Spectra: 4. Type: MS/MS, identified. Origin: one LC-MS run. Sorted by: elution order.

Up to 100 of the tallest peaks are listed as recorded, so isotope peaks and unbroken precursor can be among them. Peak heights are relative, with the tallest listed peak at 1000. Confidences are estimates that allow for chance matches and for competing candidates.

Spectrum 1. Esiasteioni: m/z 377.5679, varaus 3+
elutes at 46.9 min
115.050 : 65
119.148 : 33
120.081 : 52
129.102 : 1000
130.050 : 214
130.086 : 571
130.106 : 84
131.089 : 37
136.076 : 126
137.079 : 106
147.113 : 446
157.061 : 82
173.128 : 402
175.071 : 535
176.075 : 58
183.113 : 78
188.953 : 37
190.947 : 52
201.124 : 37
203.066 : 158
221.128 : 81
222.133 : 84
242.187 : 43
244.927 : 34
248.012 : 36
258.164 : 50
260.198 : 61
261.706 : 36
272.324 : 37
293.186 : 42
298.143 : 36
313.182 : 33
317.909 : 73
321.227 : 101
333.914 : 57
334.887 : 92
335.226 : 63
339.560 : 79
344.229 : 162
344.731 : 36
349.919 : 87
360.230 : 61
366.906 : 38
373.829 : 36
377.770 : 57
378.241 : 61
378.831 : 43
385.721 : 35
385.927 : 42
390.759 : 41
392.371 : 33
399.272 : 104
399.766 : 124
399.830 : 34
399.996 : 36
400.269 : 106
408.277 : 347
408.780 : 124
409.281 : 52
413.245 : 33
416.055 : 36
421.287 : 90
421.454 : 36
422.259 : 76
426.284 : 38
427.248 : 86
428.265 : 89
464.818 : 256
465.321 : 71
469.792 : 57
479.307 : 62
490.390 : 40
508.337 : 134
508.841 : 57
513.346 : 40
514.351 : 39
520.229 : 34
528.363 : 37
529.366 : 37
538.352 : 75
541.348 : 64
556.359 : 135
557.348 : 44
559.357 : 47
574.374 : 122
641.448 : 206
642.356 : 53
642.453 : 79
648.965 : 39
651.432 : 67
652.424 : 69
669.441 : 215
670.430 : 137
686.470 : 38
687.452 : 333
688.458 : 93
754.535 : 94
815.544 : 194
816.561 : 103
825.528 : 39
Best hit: DSLKIRGTLK (confident, 99%)
Annotated peaks: 129.102 is y1-H2O, 130.086 is y1-NH3, 130.106 is y1-H2O M+1, 131.089 is y1-NH3 M+1, 147.113 is y1, 175.071 is a2, 176.075 is a2 M+1, 201.124 is y4-NH3(2+), 203.066 is b2, 242.187 is y2-H2O, 260.198 is y2, 298.143 is b3-H2O, 335.226 is y6-H2O(2+), 344.229 is y6(2+), 344.731 is y6(2+) M+1, 399.272 is y7-H2O(2+), 399.766 is y7-NH3(2+), 400.269 is y7-NH3(2+) M+1, 408.277 is y7(2+), 408.780 is y7(2+) M+1, 409.281 is y7(2+) M+2, 427.248 is b8-H2O(2+), 428.265 is int(IRGT), 464.818 is y8(2+), 465.321 is y8(2+) M+1, 508.337 is y9(2+), 508.841 is y9(2+) M+1, 556.359 is y5-H2O, 557.348 is y5-NH3, 574.374 is y5, 669.441 is y6-H2O, 670.430 is y6-NH3, 687.452 is y6, 688.458 is y6 M+1, 815.544 is y7

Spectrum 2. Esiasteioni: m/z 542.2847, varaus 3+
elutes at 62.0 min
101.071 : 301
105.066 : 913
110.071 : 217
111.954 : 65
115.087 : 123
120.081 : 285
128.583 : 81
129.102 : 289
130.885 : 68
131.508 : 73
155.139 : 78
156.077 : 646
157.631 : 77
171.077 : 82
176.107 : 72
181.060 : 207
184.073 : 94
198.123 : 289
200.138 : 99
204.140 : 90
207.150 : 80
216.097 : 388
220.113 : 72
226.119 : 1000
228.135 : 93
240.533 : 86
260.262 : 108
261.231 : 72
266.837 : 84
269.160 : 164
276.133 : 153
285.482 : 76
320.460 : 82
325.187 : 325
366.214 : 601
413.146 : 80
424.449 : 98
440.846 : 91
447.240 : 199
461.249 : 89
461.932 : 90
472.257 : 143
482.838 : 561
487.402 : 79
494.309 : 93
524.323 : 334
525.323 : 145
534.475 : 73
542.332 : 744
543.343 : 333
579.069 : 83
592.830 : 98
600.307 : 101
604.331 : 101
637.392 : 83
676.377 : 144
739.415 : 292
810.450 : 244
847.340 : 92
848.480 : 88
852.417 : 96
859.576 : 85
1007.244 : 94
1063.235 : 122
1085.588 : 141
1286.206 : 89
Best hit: SQPQVFQAGTSKPLH (confident, 99%)
Annotated peaks: 101.071 is Q immonium, 110.071 is H immonium, 120.081 is F immonium, 156.077 is y1, 216.097 is b2, 269.160 is y2, 325.187 is int(PQV), 366.214 is y3, 461.249 is y9-NH3(2+), 472.257 is int(PQVF), 494.309 is y4, 592.830 is y11(2+), 739.415 is y7, 810.450 is y8, 1085.588 is y10

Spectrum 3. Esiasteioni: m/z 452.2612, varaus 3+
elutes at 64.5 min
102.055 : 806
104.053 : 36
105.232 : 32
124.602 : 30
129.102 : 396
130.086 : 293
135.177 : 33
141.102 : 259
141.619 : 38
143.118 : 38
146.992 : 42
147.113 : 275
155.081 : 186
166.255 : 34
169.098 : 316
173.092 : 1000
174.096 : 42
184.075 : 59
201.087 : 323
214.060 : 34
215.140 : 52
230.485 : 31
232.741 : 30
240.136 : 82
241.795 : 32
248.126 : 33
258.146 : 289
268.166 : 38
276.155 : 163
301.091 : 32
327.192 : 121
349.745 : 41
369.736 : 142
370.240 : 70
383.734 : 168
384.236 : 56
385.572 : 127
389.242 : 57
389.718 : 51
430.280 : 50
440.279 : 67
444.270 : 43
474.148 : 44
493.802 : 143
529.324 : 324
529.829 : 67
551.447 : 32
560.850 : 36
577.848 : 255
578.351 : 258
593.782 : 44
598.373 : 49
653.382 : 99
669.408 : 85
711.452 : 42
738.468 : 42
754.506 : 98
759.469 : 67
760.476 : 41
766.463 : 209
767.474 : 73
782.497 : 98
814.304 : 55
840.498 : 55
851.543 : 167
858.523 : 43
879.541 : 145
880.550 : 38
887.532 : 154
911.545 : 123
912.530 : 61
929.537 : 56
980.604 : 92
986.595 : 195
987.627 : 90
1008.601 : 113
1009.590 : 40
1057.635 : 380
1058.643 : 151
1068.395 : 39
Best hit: AEPAVQRTLLEK (confident, 99%)
Annotated peaks: 102.055 is E immonium, 129.102 is y1-H2O, 130.086 is y1-NH3, 141.102 is int(PA-CO), 147.113 is y1, 169.098 is int(PA), 173.092 is a2, 174.096 is a2 M+1, 201.087 is b2, 215.140 is int(TL), 258.146 is y2-H2O, 268.166 is int(PAV), 276.155 is y2, 384.236 is int(VQR), 389.242 is y3, 444.270 is y7(2+), 493.802 is y8(2+), 529.324 is y9(2+), 529.829 is y9(2+) M+1, 577.848 is y10(2+), 578.351 is y10(2+) M+1, 759.469 is y6, 760.476 is y6 M+1, 887.532 is y7, 986.595 is y8, 1057.635 is y9, 1058.643 is y9 M+1

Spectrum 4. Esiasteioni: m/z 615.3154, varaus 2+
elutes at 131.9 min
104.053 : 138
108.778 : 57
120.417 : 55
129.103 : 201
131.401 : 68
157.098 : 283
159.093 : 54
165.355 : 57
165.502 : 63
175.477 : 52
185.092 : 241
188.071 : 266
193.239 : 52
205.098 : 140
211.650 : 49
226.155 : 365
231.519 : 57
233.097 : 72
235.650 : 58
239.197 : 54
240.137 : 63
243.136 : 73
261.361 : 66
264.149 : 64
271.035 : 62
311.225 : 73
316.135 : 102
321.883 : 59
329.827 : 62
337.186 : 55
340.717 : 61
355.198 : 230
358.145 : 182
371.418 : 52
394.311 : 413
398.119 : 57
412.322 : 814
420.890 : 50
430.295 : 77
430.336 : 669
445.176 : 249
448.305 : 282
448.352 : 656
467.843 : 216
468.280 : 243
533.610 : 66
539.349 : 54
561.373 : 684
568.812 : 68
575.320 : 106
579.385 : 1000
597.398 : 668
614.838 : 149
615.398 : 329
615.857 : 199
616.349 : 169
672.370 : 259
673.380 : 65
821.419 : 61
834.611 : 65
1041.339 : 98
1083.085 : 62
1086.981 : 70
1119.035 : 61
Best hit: SPMEIPKELW (probable, 90%)
Annotated peaks: 104.053 is M immonium, 157.098 is a2, 159.093 is W immonium, 185.092 is b2, 205.098 is y1, 316.135 is b3, 445.176 is b4, 575.320 is y4, 672.370 is y5

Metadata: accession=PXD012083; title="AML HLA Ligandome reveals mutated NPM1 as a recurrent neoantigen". Species sampled: Homo sapiens. Experimental condition: material: peripheral blood mononuclear cells; clinical group: acute myeloid leukemia; extract: HLA-bound peptides (immunoprecipitation). Was there a digestion step? No, the peptides were measured without protease treatment. Fragmentation mode: HCD.